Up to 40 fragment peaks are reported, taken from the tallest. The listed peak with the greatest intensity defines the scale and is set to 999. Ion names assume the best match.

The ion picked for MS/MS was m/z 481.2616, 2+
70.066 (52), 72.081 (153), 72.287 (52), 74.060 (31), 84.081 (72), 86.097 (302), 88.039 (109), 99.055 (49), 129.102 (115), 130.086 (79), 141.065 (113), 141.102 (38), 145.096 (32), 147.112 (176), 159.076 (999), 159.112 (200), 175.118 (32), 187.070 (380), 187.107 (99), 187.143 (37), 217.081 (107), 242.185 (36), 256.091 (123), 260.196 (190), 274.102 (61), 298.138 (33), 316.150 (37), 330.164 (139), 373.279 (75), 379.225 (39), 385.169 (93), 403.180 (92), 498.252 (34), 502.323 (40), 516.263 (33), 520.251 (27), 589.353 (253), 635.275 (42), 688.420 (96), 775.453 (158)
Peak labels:
y1	147.11
y2	260.20
y3	373.28
y4	502.32
y5	589.35
y6	688.42
y7	775.45
b2	187.07
b3	274.10
y1-H2O	129.10
y1-NH3	130.09
y2-H2O	242.19
y7-H2O^2+	379.23
b3-H2O	256.09
a1	88.04
a2	159.08
int(SV-CO)	159.11
int(SV)	187.11
int(SE)	217.08
int(VSE-H2O)	298.14
int(VSE)	316.15
int(SEI)	330.16
int(SVSE)	403.18
V immonium	72.08
K-NH3 immonium	84.08
L/I immonium	86.10
Peptide call: DASVSEILK
P(correct): 0.99
Runners-up: -
Modified residues: none | Formula: C41H72N10O16 | Theoretical neutral mass: 960.5128 Da | Share of listed intensity explained: 86% | Backbone bonds with an ion: 7 of 8 | Neutral mass: 960.509 Da | Residues the ladder does not order: D1-A2

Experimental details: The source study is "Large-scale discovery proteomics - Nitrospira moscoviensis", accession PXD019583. The sample originates from Nitrospira moscoviensis. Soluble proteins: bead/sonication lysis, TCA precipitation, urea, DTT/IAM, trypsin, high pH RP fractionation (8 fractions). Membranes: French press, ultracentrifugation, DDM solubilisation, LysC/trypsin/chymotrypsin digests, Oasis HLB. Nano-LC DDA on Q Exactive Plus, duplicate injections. Experimental condition: run type: fraction series; strain: M-1; genome: NZ_CP011801.1; material: cells; medium: NOB mineral salts medium with nitrite; setting: membrane bioreactor, steady state; extract: soluble protein fraction, high pH reversed-phase fractionated; fraction: high pH fraction 2. Proteins were subjected to digestion with trypsin.